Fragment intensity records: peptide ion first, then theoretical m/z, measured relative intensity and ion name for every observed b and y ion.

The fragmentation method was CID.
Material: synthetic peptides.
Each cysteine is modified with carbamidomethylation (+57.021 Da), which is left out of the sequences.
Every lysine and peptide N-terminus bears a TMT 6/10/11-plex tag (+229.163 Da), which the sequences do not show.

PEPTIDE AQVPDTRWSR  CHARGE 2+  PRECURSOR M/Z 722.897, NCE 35
301.21[5] = b1+
429.27[11] = b2+
448.23[5] = y3+
459.23[3] = y7++
499.29[2] = b7++
528.33[19] = b3+
572.80[3] = y9++
592.32[4] = b8++
604.33[2] = y4+
625.39[3] = b4+
635.84[15] = b9++
705.38[100] = y5+
740.41[69] = b5+
820.41[2] = y6+
841.46[2] = b6+
917.46[9] = y7+
997.56[3] = b7+
1016.53[2] = y8+
1183.64[1] = b8+
1270.67[4] = b9+

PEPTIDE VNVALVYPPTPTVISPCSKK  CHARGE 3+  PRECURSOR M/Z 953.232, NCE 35
329.24[2] = b1+
376.28[9] = y1+
443.28[2] = b2+
539.33[9] = y5++
542.35[7] = b3+
582.84[3] = y6++
613.39[8] = b4+
639.39[4] = y7++
726.47[21] = b5+
733.53[1] = y2+
739.44[2] = y9++
787.97[20] = y10++
820.57[2] = y3+
825.54[36] = b6+
838.49[3] = y11++
887.02[6] = y12++
935.55[100] = y13++
988.60[49] = b7+
1017.08[17] = y14++
1066.61[7] = y15++
1077.65[21] = y5+
1123.16[6] = y16++
1158.67[3] = y17++
1164.68[12] = y6+
1208.21[3] = y18++
1241.71[2] = b19++
1265.23[2] = y19++
1277.77[8] = y7+
1283.76[4] = b10+
1376.83[3] = y8+
1574.93[8] = y10+
1580.92[1] = b13+
1675.98[1] = y11+
1694.01[1] = b14+
1773.03[3] = y12+
1870.09[1] = y13+

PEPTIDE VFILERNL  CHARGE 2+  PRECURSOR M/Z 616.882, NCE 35
329.24[29] = b1+
402.25[32] = y3+
476.31[21] = b2+
494.31[47] = b6++
531.29[8] = y4+
551.33[100] = b7++
589.39[37] = b3+
644.37[13] = y5+
702.48[32] = b4+
757.46[16] = y6+
831.52[50] = b5+
904.53[61] = y7+

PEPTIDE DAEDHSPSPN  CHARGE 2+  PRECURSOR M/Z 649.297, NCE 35
230.11[50] = y2+
317.15[9] = y3+
399.18[5] = b5++
414.20[55] = y4+
416.23[5] = b2+
442.70[23] = b6++
491.23[14] = b7++
501.23[23] = y5+
534.74[27] = b8++
545.28[18] = b3+
583.27[18] = b9++
638.29[27] = y6+
660.30[18] = b4+
753.32[5] = y7+
797.36[55] = b5+
884.39[100] = b6+
1068.48[14] = b8+

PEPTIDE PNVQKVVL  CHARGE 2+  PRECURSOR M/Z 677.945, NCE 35
441.27[5] = b2+
513.33[26] = b5++
540.33[7] = b3+
562.86[53] = b6++
612.40[100] = b7++
668.39[6] = b4+
687.50[4] = y4+
815.56[9] = y5+
914.62[3] = y6+
1028.67[2] = y7+

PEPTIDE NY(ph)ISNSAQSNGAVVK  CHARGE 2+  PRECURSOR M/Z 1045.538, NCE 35
344.21[12] = b1+
376.28[100] = y1+
452.28[1] = y7++
475.34[80] = y2+
551.82[1] = y9++
574.41[42] = y3+
587.24[37] = b2+
645.45[19] = y4+
700.33[58] = b3+
702.47[59] = y5+
752.42[1] = y13++
787.36[12] = b4+
816.51[48] = y6+
873.93[11] = y14++
901.40[55] = b5+
903.55[86] = y7+
988.43[70] = b6+
1031.60[27] = y8+
1059.47[6] = b7+
1102.64[39] = y9+
1187.53[71] = b8+
1189.67[47] = y10+
1274.56[7] = b9+
1303.72[28] = y11+
1388.60[29] = b10+
1390.75[64] = y12+
1445.63[14] = b11+
1503.83[17] = y13+
1516.66[31] = b12+
1615.73[48] = b13+
1714.80[75] = b14+
1746.86[6] = y14+

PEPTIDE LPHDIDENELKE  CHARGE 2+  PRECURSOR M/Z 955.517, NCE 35
343.25[36] = b1+
440.31[2] = b2+
505.32[17] = y2+
577.37[7] = b3+
609.82[1] = y8++
618.40[22] = y3+
646.82[2] = b9++
667.34[3] = y9++
692.39[75] = b4+
703.36[2] = b10++
735.87[11] = y10++
747.45[9] = y4+
784.39[88] = y11++
805.48[10] = b5+
861.49[24] = y5+
881.99[74] = b11++
920.50[50] = b6+
990.53[58] = y6+
1049.55[10] = b7+
1105.56[31] = y7+
1163.59[5] = b8+
1218.64[81] = y8+
1292.63[12] = b9+
1333.67[31] = y9+
1405.72[7] = b10+
1470.73[6] = y10+
1567.78[100] = y11+

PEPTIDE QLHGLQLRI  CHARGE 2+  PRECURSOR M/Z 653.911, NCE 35
333.20[4] = b4++
358.23[31] = b1+
401.29[4] = y3+
453.77[27] = b6++
471.31[23] = b2+
510.31[12] = b7++
529.35[8] = y4+
588.36[100] = b8++
608.37[27] = b3+
642.43[8] = y5+
665.39[8] = b4+
699.45[27] = y6+
778.48[12] = b5+
836.51[42] = y7+
906.54[12] = b6+
949.59[31] = y8+
1019.62[4] = b7+

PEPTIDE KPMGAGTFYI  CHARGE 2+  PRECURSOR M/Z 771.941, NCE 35
295.17[2] = y2+
442.23[1] = y3+
472.29[6] = b5++
500.80[8] = b6++
543.28[4] = y4+
551.33[50] = b7++
587.43[28] = b1+
624.86[100] = b8++
684.48[3] = b2+
706.39[88] = b9++
728.36[2] = y7+
815.52[4] = b3+
872.54[2] = b4+
943.58[4] = b5+
956.45[15] = y9+
1000.60[3] = b6+
1101.65[6] = b7+
1248.72[5] = b8+

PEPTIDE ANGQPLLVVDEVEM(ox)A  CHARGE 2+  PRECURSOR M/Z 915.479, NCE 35
301.21[10] = b1+
366.13[12] = y3+
415.25[2] = b2+
465.20[10] = y4+
472.27[7] = b3+
594.24[7] = y5+
600.33[90] = b4+
697.38[12] = b5+
709.27[46] = y6+
808.34[100] = y7+
810.47[37] = b6+
923.55[44] = b7+
1020.49[20] = y9+
1022.62[93] = b8+
1121.69[68] = b9+
1133.58[5] = y10+
1230.63[59] = y11+
1236.71[10] = b10+
1358.69[2] = y12+
1365.76[17] = b11+
1415.71[2] = y13+
1464.83[32] = b12+
1529.75[12] = y14+
1593.87[12] = b13+

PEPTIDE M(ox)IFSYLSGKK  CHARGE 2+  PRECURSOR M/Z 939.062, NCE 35
376.28[44] = y1+
377.21[31] = b1+
490.29[20] = b2+
495.84[3] = y5++
577.37[14] = y6++
620.89[10] = y7++
637.36[30] = b3+
694.42[17] = y8++
724.39[14] = b4+
733.53[22] = y2+
750.96[44] = y9++
790.56[72] = y3+
877.59[100] = y4+
887.45[25] = b5+
990.67[54] = y5+
1000.54[30] = b6+
1087.57[22] = b7+
1144.59[6] = b8+
1153.73[37] = y6+
1240.77[59] = y7+
1387.83[60] = y8+
1500.92[32] = y9+
1501.85[50] = b9+

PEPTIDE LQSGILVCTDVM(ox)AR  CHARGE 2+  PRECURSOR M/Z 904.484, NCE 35
343.25[17] = b1+
393.19[3] = y3+
471.31[27] = b2+
492.26[35] = y4+
558.34[14] = b3+
597.30[2] = y10++
607.29[4] = y5+
615.37[18] = b4+
708.33[7] = y6+
728.45[46] = b5+
733.36[2] = y13++
841.53[52] = b6+
868.37[26] = y7+
940.60[51] = b7+
967.43[15] = y8+
1080.52[25] = y9+
1100.63[13] = b8+
1193.60[5] = y10+
1201.68[6] = b9+
1250.62[12] = y11+
1316.71[100] = b10+
1337.66[13] = y12+
1415.78[12] = b11+
1465.71[15] = y13+
1562.81[2] = b12+
1633.85[6] = b13+

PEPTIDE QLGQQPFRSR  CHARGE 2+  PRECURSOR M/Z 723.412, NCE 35
262.15[15] = y2+
331.69[8] = y5++
358.23[85] = b1+
418.25[15] = y3+
471.31[46] = b2+
488.26[15] = y8++
528.33[31] = b3+
544.80[23] = y9++
592.84[62] = b8++
636.36[100] = b9++
656.39[77] = b4+
662.37[54] = y5+
784.45[92] = b5+
790.43[15] = y6+
918.49[8] = y7+
975.51[23] = y8+
1028.57[31] = b7+
1088.60[31] = y9+
1184.67[23] = b8+
1271.71[54] = b9+